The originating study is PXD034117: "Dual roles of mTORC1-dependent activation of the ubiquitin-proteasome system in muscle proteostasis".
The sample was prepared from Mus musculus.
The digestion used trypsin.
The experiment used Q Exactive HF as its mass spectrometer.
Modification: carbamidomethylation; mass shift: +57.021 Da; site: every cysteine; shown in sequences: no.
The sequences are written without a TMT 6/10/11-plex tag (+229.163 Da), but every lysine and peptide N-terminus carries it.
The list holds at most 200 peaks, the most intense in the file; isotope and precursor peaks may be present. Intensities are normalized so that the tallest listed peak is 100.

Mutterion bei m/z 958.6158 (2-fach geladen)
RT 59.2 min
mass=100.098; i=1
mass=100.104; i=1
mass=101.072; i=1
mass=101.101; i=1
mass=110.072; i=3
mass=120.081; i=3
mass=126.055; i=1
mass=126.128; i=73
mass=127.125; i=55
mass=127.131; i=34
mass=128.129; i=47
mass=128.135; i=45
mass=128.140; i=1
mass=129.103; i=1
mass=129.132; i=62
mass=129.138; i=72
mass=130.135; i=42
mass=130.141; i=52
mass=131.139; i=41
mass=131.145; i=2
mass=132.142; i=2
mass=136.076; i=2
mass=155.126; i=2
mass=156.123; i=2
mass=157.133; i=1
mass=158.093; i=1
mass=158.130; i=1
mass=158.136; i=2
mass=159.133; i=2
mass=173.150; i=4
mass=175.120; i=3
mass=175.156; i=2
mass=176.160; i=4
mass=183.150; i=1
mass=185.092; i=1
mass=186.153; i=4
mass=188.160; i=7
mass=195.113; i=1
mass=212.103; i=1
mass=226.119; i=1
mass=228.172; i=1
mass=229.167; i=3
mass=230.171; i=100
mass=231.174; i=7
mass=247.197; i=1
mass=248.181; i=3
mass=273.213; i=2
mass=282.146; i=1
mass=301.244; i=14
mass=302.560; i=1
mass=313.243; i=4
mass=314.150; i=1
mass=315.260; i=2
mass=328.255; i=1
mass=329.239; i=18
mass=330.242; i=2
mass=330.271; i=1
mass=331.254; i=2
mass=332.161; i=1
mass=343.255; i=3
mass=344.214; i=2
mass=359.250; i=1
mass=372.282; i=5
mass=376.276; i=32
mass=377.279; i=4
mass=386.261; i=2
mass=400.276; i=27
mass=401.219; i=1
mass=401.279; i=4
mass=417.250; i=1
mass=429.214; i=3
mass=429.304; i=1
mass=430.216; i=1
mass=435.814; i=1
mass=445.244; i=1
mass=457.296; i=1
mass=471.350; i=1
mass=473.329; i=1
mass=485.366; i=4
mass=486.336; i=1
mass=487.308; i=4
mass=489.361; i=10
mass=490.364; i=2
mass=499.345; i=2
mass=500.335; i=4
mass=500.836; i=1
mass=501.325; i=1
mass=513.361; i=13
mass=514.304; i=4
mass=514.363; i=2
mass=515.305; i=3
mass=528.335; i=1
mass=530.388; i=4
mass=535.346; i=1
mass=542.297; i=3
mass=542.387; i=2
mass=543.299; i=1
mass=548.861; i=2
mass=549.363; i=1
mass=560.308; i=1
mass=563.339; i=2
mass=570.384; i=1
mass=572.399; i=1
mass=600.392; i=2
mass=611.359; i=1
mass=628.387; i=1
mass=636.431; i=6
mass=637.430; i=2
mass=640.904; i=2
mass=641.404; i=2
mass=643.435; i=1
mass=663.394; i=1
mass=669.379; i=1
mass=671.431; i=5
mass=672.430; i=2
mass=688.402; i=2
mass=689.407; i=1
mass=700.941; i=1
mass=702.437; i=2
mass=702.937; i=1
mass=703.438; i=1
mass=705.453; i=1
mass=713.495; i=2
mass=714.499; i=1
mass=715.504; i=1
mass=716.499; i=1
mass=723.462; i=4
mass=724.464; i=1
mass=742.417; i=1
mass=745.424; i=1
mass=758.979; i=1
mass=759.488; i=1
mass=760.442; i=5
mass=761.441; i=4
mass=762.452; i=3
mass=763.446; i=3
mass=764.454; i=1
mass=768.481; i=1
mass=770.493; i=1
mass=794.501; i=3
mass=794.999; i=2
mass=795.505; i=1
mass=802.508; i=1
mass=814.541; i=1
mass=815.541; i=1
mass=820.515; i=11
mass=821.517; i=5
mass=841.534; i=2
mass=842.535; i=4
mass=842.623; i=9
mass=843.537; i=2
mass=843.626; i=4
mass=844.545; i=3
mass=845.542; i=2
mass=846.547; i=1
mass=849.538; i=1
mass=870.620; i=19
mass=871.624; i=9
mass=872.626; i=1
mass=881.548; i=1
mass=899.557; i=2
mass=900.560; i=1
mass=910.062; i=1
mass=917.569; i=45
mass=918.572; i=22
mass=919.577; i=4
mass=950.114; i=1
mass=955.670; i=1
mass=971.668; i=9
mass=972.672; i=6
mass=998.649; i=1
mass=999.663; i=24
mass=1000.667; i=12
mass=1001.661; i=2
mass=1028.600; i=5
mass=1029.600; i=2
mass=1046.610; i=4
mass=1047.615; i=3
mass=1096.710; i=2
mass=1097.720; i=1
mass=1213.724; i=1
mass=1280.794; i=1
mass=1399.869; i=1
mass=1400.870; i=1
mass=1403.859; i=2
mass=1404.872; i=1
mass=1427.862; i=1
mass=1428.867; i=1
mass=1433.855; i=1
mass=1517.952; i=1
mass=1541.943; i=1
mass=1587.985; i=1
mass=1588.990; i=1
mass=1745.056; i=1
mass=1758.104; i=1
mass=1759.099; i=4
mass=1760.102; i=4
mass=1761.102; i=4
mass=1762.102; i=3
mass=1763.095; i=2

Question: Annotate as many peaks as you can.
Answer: 120.081 is imm. F | 126.128 is tag reporter | 127.125 is tag reporter | 127.131 is tag reporter | 128.129 is tag reporter | 128.135 is tag reporter | 128.140 is tag reporter | 129.132 is tag reporter | 129.138 is tag reporter | 130.135 is tag reporter | 130.141 is tag reporter | 131.139 is tag reporter | 131.145 is tag reporter | 132.142 is tag reporter iso1 | 185.092 is internal PS | 195.113 is internal PP | 230.171 is whole tag | 231.174 is whole tag iso1 | 282.146 is internal PPS | 301.244 is a_1+ | 314.150 is internal PSF-H2O | 329.239 is b_1+ | 330.242 is b_1+ iso1 | 332.161 is internal PSF | 359.250 is y_1-NH3+ | 372.282 is a_2+ | 376.276 is y_1+ | 377.279 is y_1+ iso1 | 400.276 is b_2+ | 401.279 is b_2+ iso1 | 429.214 is internal PPSF | 430.216 is internal PPSF iso1 | 445.244 is internal PSFI | 471.350 is y_2-H2O+ | 485.366 is a_3+ | 487.308 is internal KE | 489.361 is y_2+ | 490.364 is y_2+ iso1 | 500.335 is b_5++ | 500.836 is b_5++ iso1 | 513.361 is b_3+ | 514.363 is b_3+ iso1 | 542.297 is internal PPSFI | 542.387 is internal ALK | 543.299 is internal PPSFI iso1 | 548.861 is b_6++ | 549.363 is b_6++ iso1 | 600.392 is internal LKE | 636.431 is y_3+ | 637.430 is y_3+ iso1 | 640.904 is b_8++ | 641.404 is b_8++ iso1 | 671.431 is internal ALKE | 672.430 is internal ALKE iso1 | 702.437 is y_8++ | 702.937 is y_8++ iso1 | 703.438 is y_8++ iso2 | 705.453 is y_4-H2O+ | 723.462 is y_4+ | 724.464 is y_4+ iso1 | 758.979 is y_9++ | 794.501 is y_10++ | 794.999 is y_10++ iso1 | 795.505 is y_10++ iso2 | 802.508 is y_5-H2O+ | 820.515 is y_5+ | 821.517 is y_5+ iso1 | 842.623 is a_4+ | 843.626 is a_4+ iso1 | 870.620 is b_4+ | 871.624 is b_4+ iso1 | 872.626 is b_4+ iso2 | 899.557 is y_6-H2O+ | 900.560 is y_6-H2O+ iso1 | 917.569 is y_6+ | 918.572 is y_6+ iso1 | 919.577 is y_6+ iso2 | 971.668 is a_5+ | 972.672 is a_5+ iso1 | 999.663 is b_5+ | 1000.667 is b_5+ iso1 | 1028.600 is y_7-H2O+ | 1029.600 is y_7-H2O+ iso1 | 1046.610 is y_7+ | 1047.615 is y_7+ iso1 | 1096.710 is b_6+ | 1097.720 is b_6+ iso1 | 1280.794 is b_8+ | 1399.869 is a_9+ | 1400.870 is a_9+ iso1 | 1403.859 is y_8+ | 1404.872 is y_8+ iso1 | 1427.862 is b_9+ | 1428.867 is b_9+ iso1 | 1587.985 is y_10+ | 1588.990 is y_10+ iso1

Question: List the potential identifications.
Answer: VALKEPPSFIK
Probability: 99%

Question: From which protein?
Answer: Titin (Ttn, A2ASS6), residues 5930 to 5940.